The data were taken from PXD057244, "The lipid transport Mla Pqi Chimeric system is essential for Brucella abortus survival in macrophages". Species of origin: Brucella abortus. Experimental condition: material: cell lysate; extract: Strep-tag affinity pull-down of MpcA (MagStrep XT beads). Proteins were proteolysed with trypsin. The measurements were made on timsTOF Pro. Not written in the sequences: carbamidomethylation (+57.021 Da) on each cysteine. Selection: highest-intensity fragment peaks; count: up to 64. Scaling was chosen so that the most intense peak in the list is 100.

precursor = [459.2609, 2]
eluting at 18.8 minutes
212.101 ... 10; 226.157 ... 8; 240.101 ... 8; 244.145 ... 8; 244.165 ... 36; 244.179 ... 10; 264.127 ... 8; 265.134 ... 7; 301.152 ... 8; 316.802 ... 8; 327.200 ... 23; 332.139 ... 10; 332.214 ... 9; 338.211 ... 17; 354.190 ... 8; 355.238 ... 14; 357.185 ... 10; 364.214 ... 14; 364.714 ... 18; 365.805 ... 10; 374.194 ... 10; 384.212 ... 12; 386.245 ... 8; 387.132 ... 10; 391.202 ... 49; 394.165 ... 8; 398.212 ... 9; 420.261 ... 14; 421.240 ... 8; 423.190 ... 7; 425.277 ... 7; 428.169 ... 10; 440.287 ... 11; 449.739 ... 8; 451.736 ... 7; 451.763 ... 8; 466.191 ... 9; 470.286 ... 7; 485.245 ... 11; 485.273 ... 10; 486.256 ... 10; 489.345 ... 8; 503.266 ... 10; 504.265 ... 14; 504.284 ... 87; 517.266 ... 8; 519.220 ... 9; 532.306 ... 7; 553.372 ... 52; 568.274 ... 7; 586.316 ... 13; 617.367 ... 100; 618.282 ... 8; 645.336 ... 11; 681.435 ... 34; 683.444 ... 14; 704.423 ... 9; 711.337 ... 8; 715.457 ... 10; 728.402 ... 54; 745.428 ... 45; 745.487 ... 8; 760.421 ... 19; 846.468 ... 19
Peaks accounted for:
  244.165 y2+ +PK
  391.202 y3+ +M[Oxidation]
  504.284 y4+ +L
  617.367 y5+ +L
  745.428 y6+ +Q
  846.468 y7+ +T
  301.152 b3+ +ATQ
  226.157 y2-H2O+
  327.200 y3-CH4SO+
  440.287 y4-CH4SO+
  553.372 y5-CH4SO+
  728.402 y6-NH3+
Best match: ATQLLM[Oxidation]PK
Probability correct: 99%
Cleavages seen: 6 of 7
Protein match: Cytoplasmic protein (BruAb1_1722, Q57BE3)
Species: Brucella abortus
Measured neutral mass: 916.507 Da